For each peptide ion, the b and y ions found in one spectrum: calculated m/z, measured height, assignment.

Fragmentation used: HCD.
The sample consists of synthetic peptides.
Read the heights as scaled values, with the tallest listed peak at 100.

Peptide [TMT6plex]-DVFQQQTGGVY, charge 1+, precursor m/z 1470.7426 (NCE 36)
345.197 ... 100 = b1
444.266 ... 78 = b2
591.334 ... 82 = b3
719.393 ... 84 = b4
847.451 ... 57 = b5
975.510 ... 27 = b6
1076.557 ... 8 = b7
1133.579 ... 7 = b8
1190.600 ... 12 = b9

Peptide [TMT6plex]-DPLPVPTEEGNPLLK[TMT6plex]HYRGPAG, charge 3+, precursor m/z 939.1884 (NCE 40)
244.129 ... 3 = y3
345.197 ... 100 = b1
442.250 ... 28 = b2
457.252 ... 5 = y5
555.334 ... 48 = b3
557.820 ... 2 = y8²⁺
614.362 ... 2 = y9²⁺
620.315 ... 8 = y6
652.387 ... 8 = b4
719.430 ... 9 = y11²⁺
751.455 ... 23 = b5
757.374 ... 10 = y7
776.451 ... 1 = y12²⁺
804.962 ... 3 = y13²⁺
869.484 ... 2 = y14²⁺
949.556 ... 1 = b7
1033.055 ... 7 = y17²⁺
1114.632 ... 5 = y8
1131.116 ... 1 = y19²⁺
1227.716 ... 4 = y9
1236.184 ... 1 = y21²⁺
1340.800 ... 2 = y10
1378.705 ... 1 = b11
1437.853 ... 6 = y11
1608.917 ... 3 = y13

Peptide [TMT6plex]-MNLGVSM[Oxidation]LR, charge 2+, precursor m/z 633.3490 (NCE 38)
175.119 ... 100 = y1
288.203 ... 24 = y2
361.211 ... 54 = b1
475.254 ... 53 = b2
522.270 ... 4 = y4
588.338 ... 35 = b3
645.359 ... 79 = b4
678.360 ... 9 = y6
744.428 ... 59 = b5
791.444 ... 4 = y7
831.460 ... 43 = b6
905.487 ... 10 = y8
978.495 ... 9 = b7
1091.579 ... 4 = b8

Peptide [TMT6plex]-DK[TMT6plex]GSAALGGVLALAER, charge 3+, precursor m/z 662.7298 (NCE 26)
175.119 ... 30 = y1
345.197 ... 13 = b1
351.731 ... 6 = b2²⁺
375.199 ... 5 = y3
380.242 ... 2 = b3²⁺
423.758 ... 12 = b4²⁺
459.276 ... 29 = b5²⁺
488.283 ... 8 = y4
494.795 ... 57 = b6²⁺
499.803 ... 2 = y10²⁺
551.337 ... 100 = b7²⁺
559.320 ... 13 = y5
579.848 ... 38 = b8²⁺
608.359 ... 22 = b9²⁺
657.893 ... 54 = b10²⁺
672.404 ... 25 = y6
714.435 ... 36 = b11²⁺
749.953 ... 35 = b12²⁺
771.472 ... 5 = y7
806.495 ... 15 = b13²⁺
821.496 ... 20 = y15²⁺
828.494 ... 17 = y8
885.515 ... 52 = y9
906.535 ... 28 = b15²⁺
917.546 ... 4 = b5
988.583 ... 3 = b6
998.599 ... 15 = y10
1069.636 ... 9 = y11
1140.674 ... 4 = y12

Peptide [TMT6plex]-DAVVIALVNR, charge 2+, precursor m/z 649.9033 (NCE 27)
175.119 ... 100 = y1
289.162 ... 10 = y2
345.197 ... 69 = b1
388.230 ... 21 = y3
416.234 ... 39 = b2
515.303 ... 49 = b3
572.352 ... 31 = y5
614.371 ... 57 = b4
685.436 ... 28 = y6
727.455 ... 45 = b5
784.504 ... 51 = y7
798.492 ... 48 = b6
883.572 ... 17 = y8
911.576 ... 29 = b7
954.609 ... 34 = y9
1010.645 ... 24 = b8
1124.688 ... 19 = b9

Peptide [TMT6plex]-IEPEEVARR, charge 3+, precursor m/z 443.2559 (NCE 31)
175.119 ... 32 = y1
201.632 ... 2 = y3²⁺
251.166 ... 33 = y4²⁺
315.688 ... 38 = y5²⁺
331.220 ... 2 = y2
343.254 ... 18 = b1
402.257 ... 12 = y3
428.735 ... 65 = y7²⁺
472.297 ... 100 = b2
493.257 ... 12 = y8²⁺
501.326 ... 9 = y4
569.350 ... 8 = b3
577.324 ... 22 = b8²⁺
630.368 ... 8 = y5
698.392 ... 45 = b4
759.411 ... 3 = y6
827.435 ... 34 = b5
856.464 ... 7 = y7
926.503 ... 4 = b6
997.540 ... 5 = b7

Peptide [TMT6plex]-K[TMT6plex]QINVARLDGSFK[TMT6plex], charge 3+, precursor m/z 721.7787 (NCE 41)
294.218 ... 7 = b1²⁺
358.247 ... 21 = b2²⁺
376.276 ... 76 = y1
414.789 ... 16 = b3²⁺
471.810 ... 81 = b4²⁺
521.345 ... 34 = b5²⁺
523.344 ... 21 = y2
526.309 ... 4 = y7²⁺
556.863 ... 25 = b6²⁺
561.827 ... 5 = y8²⁺
587.428 ... 30 = b1
610.376 ... 10 = y3
611.361 ... 5 = y9²⁺
634.914 ... 20 = b7²⁺
667.398 ... 100 = y4
691.456 ... 7 = b8²⁺
715.487 ... 21 = b2
724.925 ... 5 = y11²⁺
748.969 ... 89 = b9²⁺
782.425 ... 23 = y5
788.954 ... 5 = y12²⁺
828.571 ... 5 = b3
894.530 ... 7 = b12²⁺
895.509 ... 27 = y6
942.614 ... 14 = b4
1041.682 ... 7 = b5

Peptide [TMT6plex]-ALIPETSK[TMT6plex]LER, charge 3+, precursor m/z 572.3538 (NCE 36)
175.119 ... 83 = y1
301.207 ... 32 = b1
304.162 ... 8 = y2
387.755 ... 2 = y4²⁺
414.291 ... 63 = b2
417.246 ... 4 = y3
481.795 ... 66 = y6²⁺
527.375 ... 100 = b3
594.843 ... 70 = y8²⁺
649.908 ... 22 = b8²⁺
651.385 ... 16 = y9²⁺
706.450 ... 16 = b9²⁺
707.927 ... 22 = y10²⁺
753.471 ... 29 = b5
770.971 ... 51 = b10²⁺
854.518 ... 4 = b6
861.536 ... 4 = y5
962.583 ... 6 = y6
1091.626 ... 4 = y7
1188.679 ... 82 = y8
1301.763 ... 3 = y9

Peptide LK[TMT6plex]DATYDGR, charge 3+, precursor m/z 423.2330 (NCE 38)
175.119 ... 20 = y1
232.140 ... 100 = y2
236.178 ... 5 = b2²⁺
293.692 ... 15 = b3²⁺
347.167 ... 31 = y3
471.349 ... 24 = b2
510.231 ... 35 = y4
577.804 ... 11 = y8²⁺
586.376 ... 45 = b3
611.278 ... 48 = y5
657.413 ... 6 = b4
682.315 ... 9 = y6
797.342 ... 9 = y7